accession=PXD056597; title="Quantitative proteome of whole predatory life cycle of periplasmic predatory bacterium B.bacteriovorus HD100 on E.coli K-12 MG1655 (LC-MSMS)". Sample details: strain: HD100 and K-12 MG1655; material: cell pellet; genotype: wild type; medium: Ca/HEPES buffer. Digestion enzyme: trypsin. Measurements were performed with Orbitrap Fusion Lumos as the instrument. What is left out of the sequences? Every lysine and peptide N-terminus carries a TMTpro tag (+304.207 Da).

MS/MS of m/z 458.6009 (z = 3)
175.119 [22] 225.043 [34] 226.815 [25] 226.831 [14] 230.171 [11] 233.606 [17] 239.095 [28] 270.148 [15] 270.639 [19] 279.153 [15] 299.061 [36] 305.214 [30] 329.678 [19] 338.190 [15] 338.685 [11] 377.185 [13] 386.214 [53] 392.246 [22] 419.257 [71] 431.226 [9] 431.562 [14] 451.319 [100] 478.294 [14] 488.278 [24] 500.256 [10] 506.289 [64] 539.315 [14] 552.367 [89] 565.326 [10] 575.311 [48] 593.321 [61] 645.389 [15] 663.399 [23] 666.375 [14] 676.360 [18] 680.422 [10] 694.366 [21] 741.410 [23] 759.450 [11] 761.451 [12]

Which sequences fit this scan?
NSSTQTK, 99%

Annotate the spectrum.
305.214 tag ion, 419.257 b1, 451.319 y1, 478.294 a2, 488.278 b2-H2O, 506.289 b2, 552.367 y2, 565.326 a3, 575.311 b3-H2O, 593.321 b3, 663.399 y3-NH3, 666.375 a4, 676.360 b4-H2O, 680.422 y3, 694.366 b4

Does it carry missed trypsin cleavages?
No missed sites.

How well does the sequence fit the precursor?
A theoretical m/z of 458.6009 puts the error at +0.1 ppm.

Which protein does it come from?
Putative dehydrogenase (Bd3160, Q6MIJ6), residues 313 to 319.